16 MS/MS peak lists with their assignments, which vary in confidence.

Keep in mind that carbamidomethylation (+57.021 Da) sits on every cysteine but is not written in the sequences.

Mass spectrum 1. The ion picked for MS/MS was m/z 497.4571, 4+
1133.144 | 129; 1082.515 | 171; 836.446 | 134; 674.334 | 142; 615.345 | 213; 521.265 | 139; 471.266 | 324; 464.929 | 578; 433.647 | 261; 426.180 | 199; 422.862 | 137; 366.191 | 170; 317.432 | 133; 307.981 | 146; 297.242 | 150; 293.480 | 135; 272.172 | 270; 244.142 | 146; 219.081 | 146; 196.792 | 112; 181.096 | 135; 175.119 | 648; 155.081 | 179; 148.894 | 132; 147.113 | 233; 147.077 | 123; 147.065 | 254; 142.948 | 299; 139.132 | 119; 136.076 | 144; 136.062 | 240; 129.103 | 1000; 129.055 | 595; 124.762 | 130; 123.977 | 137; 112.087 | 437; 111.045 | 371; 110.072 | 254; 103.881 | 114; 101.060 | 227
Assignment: unidentified

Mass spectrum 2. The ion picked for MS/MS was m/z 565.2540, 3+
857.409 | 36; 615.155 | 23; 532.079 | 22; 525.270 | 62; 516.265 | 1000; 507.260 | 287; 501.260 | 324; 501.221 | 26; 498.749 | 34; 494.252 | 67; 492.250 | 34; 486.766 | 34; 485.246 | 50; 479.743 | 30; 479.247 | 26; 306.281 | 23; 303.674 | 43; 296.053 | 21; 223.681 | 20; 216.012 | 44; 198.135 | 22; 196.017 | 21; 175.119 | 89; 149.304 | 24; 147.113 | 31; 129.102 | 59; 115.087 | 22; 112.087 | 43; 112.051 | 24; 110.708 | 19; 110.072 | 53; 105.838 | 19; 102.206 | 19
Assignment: no peptide assigned

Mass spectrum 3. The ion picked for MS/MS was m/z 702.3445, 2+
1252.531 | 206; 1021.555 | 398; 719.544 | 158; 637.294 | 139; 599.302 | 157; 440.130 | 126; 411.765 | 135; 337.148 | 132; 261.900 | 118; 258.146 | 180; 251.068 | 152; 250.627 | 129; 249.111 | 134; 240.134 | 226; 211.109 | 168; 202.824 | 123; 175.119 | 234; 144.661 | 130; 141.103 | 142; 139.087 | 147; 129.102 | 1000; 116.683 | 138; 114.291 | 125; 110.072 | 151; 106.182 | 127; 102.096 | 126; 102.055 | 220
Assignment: unknown

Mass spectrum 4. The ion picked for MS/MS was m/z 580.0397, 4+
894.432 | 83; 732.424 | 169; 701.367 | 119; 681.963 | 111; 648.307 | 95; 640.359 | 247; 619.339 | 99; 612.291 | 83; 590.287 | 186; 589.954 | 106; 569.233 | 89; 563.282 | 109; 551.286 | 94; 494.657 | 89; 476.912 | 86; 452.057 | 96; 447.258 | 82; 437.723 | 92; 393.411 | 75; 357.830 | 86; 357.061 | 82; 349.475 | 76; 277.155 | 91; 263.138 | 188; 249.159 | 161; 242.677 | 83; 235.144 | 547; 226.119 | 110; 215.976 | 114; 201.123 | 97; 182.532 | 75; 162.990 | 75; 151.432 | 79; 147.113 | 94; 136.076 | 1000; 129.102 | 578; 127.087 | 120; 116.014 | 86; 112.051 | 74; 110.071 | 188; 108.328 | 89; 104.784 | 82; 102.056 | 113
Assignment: unassigned

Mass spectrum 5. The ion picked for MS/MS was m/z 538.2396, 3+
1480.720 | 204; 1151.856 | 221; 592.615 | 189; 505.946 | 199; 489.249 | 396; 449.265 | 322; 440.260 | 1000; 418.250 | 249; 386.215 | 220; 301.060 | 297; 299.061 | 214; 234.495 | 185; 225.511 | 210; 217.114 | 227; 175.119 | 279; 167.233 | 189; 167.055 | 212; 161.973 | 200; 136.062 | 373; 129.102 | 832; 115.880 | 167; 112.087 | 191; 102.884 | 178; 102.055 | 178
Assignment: no peptide assigned

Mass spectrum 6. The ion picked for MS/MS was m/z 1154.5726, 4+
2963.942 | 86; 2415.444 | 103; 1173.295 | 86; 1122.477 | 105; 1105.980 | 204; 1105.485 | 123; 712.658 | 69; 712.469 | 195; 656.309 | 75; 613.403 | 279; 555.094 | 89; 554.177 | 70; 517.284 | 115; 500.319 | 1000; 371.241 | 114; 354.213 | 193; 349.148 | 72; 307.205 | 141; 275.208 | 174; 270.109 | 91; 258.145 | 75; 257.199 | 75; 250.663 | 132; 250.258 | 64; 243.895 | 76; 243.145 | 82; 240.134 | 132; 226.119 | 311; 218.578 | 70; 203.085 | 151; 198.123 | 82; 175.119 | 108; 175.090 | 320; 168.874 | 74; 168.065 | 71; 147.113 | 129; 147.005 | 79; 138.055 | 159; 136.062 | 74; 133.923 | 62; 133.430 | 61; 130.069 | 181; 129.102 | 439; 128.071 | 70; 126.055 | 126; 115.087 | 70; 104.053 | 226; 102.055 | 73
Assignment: unidentified

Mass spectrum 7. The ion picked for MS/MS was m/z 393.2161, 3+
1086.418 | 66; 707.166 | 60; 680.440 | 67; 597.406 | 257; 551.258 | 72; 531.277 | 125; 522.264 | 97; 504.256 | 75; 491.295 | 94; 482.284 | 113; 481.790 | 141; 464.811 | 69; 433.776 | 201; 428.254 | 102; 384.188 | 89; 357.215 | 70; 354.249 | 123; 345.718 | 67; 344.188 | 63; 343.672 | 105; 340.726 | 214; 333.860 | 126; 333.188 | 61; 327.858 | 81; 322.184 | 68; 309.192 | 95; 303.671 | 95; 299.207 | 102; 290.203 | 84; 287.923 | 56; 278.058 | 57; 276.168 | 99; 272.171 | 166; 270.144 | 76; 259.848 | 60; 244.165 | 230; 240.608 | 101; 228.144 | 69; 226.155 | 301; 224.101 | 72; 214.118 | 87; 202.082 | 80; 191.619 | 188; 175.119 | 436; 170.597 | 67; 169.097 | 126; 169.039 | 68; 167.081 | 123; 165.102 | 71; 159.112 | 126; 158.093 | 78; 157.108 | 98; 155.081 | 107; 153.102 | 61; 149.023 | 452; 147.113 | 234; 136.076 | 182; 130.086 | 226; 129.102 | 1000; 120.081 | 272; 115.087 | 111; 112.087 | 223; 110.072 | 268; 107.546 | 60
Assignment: VNSVT(+79.97)PKKPK
How sure: very high
Other candidates: -
Calculated mass: 1176.6268 Da | Precursor mass error: -0.3 ppm
Marked peaks: {"y1": 147.113, "y2": 244.165, "y5": 597.406, "y5(2+)": 299.207, "y8(3+)": 322.184, "b2": 214.118, "y1-18": 129.102, "y1-17": 130.086, "y2-18": 226.155, "y3-18": 354.249, "y6-98": 680.440, "y6-98(2+)": 340.726, "y8-98(2+)": 433.776, "y9-17(2+)": 531.277}

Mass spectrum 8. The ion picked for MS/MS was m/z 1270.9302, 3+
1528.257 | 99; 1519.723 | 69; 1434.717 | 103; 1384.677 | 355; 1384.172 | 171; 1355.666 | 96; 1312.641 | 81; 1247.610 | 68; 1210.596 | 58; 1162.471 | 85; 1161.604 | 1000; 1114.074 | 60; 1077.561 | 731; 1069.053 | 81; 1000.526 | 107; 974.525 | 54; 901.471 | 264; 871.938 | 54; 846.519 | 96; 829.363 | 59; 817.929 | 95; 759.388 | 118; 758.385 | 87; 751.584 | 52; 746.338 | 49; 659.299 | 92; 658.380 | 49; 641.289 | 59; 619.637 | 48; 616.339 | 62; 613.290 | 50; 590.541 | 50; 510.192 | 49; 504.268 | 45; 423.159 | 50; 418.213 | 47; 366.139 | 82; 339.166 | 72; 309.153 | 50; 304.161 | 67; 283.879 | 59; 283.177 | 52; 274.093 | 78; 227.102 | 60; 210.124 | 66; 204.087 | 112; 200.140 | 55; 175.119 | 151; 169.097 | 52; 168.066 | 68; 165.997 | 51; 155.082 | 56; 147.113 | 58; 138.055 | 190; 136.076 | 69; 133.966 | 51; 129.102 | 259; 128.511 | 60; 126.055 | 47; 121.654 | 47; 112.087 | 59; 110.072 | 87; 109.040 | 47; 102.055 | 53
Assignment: not identified

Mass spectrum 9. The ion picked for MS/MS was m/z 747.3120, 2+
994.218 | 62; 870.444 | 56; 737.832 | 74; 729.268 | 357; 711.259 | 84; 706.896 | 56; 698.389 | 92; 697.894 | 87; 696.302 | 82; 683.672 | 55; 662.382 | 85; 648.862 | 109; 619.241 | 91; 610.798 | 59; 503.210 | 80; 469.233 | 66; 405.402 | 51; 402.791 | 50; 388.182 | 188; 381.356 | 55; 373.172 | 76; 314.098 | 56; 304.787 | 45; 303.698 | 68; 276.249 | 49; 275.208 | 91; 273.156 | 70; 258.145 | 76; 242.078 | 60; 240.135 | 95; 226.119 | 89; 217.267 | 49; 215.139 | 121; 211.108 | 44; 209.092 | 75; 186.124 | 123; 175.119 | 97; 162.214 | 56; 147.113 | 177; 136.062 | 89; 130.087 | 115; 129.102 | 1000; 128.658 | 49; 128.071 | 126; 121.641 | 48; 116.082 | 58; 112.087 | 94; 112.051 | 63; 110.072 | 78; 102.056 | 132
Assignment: no peptide assigned

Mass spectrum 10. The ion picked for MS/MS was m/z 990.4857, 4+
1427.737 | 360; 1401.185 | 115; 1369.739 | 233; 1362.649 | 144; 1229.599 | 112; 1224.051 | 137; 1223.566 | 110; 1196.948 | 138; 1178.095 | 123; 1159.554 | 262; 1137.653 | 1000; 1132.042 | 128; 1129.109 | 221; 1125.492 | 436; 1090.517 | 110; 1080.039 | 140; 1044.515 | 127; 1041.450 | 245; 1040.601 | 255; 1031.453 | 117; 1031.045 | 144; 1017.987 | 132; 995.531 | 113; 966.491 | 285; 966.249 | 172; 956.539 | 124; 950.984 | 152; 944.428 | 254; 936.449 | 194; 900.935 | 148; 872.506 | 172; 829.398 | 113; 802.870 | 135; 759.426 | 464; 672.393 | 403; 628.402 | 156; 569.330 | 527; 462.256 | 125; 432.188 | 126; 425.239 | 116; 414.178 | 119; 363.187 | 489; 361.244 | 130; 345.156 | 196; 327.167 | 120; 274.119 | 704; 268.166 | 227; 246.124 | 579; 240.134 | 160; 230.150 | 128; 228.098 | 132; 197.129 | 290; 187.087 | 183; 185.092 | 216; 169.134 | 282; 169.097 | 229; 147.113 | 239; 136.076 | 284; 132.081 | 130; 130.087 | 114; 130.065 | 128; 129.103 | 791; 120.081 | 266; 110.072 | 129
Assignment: SWASLFHDSKPSSSSPVAYVETKYS(+79.97)PPAISPLVSEK
How sure: high
Other candidates: SWASLFHDSKPSSSSPVAYVET(+79.97)KYSPPAISPLVSEK (very low)
The site of the modification is ambiguous.
Calculated mass: 3957.9078 Da | Precursor mass error: +1.5 ppm
Marked peaks, assuming the first: {"y1": 147.113, "y3": 363.187, "y4": 462.256, "y6": 672.393, "y7": 759.426, "y8": 872.506, "y10": 1040.601, "y11": 1137.653, "y11(2+)": 569.330, "y18(2+)": 1044.515, "y19(2+)": 1080.039, "y21(2+)": 1178.095, "b2": 274.119, "b3": 345.156, "b4": 432.188, "b7": 829.398, "b8": 944.428, "b9": 1031.453, "b10": 1159.554, "b15(2+)": 802.870, "b17(2+)": 900.935, "b18(2+)": 936.449, "b19(2+)": 1017.987, "b21(2+)": 1132.042, "y1-18": 129.103, "y1-17": 130.087, "y13-98": 1369.739, "y18-98(2+)": 995.531, "y19-98(2+)": 1031.045, "y21-98(2+)": 1129.109, "b4-18": 414.178, "b25-98(2+)": 1362.649, "a2": 246.124, "internal-PA": 169.097, "internal-PV-28": 169.134, "internal-PS": 185.092, "internal-PV": 197.129, "internal-TK": 230.150, "internal-PVA": 268.166, "imm(H)": 110.072, "imm(F)": 120.081, "imm(Y)": 136.076}

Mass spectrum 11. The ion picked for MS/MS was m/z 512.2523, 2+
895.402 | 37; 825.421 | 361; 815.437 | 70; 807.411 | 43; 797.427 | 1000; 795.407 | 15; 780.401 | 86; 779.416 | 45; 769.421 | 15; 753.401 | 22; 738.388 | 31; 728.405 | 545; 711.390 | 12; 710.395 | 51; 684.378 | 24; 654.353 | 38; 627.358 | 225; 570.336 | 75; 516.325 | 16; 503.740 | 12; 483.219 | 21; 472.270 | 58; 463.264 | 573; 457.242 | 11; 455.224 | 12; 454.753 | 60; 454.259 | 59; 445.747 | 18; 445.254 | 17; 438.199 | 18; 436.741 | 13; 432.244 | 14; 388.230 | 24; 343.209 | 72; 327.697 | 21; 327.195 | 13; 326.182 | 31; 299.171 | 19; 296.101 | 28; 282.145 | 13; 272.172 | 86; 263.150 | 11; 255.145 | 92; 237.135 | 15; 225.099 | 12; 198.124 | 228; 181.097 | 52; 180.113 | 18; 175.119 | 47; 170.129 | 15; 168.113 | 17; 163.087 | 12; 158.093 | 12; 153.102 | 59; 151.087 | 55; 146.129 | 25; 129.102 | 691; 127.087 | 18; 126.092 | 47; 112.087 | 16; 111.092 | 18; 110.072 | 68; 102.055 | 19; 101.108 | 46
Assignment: KS(+79.97)GAPAGSIR
How sure: very high
Other candidates: -
Calculated mass: 1022.4910 Da | Precursor mass error: -0.9 ppm
Marked peaks: {"y1": 175.119, "y8": 728.405, "y9": 895.402, "b2": 296.101, "y1-17": 158.093, "y7-17": 654.353, "y8-18": 710.395, "y9-98": 797.427, "b2-98": 198.124, "b3-98": 255.145, "b4-98": 326.182, "a1": 101.108, "prec-98(2+)": 463.264, "prec-17(2+)": 503.740, "imm(R-17)": 112.087, "y8-18 M+1": 711.390}

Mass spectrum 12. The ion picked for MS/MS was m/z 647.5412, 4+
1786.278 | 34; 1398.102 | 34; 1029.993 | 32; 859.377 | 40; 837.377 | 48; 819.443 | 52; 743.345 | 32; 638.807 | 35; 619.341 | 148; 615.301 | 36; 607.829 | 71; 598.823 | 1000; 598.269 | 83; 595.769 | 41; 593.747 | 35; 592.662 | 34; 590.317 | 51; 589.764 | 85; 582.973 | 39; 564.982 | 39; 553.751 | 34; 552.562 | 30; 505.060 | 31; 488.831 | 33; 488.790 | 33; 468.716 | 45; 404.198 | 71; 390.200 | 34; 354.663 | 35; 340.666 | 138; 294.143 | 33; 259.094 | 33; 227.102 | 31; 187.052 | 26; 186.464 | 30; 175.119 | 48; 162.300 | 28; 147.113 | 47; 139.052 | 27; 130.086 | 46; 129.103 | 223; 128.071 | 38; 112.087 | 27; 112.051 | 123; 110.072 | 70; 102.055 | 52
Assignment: no confident match

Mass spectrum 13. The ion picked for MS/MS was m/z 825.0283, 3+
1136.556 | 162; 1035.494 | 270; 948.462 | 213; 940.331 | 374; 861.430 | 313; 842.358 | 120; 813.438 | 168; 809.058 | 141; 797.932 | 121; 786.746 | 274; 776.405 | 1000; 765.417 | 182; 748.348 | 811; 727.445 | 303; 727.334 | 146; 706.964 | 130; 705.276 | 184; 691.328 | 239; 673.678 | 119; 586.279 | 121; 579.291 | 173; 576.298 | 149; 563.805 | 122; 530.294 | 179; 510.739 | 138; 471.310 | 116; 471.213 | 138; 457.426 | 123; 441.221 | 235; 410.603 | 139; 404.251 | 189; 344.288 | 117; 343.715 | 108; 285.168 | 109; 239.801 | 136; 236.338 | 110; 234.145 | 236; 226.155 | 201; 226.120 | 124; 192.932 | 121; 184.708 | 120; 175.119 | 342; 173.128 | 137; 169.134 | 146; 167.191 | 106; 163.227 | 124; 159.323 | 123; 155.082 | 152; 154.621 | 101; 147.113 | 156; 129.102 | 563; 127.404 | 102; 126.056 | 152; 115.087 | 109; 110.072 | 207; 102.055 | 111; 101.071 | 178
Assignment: no confident match

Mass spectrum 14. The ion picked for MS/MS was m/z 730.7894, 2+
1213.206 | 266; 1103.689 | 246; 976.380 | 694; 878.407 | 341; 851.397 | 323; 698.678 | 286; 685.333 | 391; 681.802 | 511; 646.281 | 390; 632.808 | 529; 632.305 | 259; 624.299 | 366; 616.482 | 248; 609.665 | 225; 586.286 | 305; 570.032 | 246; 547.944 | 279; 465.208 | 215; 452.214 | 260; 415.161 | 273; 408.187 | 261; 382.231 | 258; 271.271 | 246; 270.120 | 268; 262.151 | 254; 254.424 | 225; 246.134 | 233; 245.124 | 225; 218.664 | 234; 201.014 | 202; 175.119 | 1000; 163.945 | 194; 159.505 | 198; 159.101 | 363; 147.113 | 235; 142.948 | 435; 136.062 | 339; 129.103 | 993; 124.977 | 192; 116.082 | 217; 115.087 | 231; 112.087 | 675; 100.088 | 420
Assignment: no reliable match

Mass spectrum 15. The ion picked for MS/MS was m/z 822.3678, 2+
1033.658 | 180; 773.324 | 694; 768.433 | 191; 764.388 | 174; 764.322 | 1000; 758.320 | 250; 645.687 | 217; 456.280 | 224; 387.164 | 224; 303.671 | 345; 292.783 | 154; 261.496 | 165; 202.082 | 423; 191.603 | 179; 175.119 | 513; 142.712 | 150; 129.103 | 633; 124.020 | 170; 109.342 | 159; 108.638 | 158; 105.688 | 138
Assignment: not identified

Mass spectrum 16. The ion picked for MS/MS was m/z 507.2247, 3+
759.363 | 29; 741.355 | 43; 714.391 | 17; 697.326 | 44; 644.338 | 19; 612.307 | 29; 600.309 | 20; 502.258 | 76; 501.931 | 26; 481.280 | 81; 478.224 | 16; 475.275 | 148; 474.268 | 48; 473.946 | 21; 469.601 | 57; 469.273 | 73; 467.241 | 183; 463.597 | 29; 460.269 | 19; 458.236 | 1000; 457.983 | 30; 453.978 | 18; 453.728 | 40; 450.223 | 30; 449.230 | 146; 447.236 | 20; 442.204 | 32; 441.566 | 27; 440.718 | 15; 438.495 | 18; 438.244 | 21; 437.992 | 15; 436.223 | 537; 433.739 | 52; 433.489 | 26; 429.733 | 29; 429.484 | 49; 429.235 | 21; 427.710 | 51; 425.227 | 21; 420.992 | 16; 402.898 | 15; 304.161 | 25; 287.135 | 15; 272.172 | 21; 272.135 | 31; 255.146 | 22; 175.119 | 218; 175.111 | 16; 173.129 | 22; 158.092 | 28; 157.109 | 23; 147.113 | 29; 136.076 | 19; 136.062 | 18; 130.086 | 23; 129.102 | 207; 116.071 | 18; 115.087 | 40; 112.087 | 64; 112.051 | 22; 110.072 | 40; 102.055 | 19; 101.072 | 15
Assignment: no reliable match

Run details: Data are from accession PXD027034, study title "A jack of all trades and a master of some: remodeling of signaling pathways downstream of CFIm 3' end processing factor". The analysed material came from Homo sapiens. Analysis was carried out on Q Exactive HF.